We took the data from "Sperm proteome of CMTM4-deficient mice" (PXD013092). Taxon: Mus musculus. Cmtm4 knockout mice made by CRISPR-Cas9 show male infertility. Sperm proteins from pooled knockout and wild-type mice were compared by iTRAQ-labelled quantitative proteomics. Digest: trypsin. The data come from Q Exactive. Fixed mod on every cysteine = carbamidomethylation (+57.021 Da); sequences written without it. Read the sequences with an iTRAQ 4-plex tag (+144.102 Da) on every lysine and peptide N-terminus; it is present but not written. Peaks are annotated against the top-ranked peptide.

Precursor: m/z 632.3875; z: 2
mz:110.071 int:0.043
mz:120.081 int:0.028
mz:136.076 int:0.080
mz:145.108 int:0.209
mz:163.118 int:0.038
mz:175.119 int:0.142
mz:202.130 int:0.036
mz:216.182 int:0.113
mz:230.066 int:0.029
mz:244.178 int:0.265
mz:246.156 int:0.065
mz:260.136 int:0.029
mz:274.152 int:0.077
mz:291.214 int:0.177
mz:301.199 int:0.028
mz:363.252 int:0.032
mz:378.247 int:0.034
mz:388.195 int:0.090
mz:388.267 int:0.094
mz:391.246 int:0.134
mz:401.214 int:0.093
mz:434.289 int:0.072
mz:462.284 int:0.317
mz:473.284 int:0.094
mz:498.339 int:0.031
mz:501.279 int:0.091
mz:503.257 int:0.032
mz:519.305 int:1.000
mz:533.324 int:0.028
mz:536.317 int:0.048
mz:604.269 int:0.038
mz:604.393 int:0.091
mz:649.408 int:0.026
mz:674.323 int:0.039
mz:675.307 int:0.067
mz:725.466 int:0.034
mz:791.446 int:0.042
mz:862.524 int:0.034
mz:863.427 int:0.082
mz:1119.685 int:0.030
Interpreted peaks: y(1) +R 175.119, y(4) +PLL 498.339, y(6) +NI 725.466, y(7) +H 862.524, b(1) +G 202.130, b(2) +V 301.199, y(8)-H2O(2+) 473.284, immonium H 110.071, whole tag 145.108
Putative peptide: GVTHNIPLLR [fairly confident, 90%]
PTMs: only the fixed ones | Monoisotopic mass: 1262.7581 Da | Precursor error: +1.9 ppm | Explained intensity: 16% | Protein match: Propionyl-CoA carboxylase alpha chain, mitochondrial (Pcca, Q91ZA3) | Organism: Mus musculus | Residues the ladder does not order: N5-I6, P7-L9